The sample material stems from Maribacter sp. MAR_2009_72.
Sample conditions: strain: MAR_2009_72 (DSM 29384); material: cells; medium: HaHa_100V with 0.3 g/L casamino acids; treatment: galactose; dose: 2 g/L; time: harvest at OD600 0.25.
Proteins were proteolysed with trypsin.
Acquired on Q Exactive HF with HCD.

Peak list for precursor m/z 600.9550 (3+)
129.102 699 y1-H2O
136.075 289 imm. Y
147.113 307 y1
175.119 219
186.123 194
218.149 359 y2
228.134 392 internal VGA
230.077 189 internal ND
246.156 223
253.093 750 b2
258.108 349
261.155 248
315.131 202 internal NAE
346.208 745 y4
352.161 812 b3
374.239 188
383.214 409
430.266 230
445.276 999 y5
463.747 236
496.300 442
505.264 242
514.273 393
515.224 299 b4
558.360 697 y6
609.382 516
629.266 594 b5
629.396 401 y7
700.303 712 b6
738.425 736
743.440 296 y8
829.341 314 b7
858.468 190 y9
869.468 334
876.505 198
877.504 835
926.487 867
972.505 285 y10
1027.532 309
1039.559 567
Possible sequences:
#1 DHVYNAENDNAIVGAAK (99%)
Calculated monoisotopic mass: 1799.8438 Da
Error: -0.4 ppm
Explained intensity: 55%
Bonds covered: 14 of 16
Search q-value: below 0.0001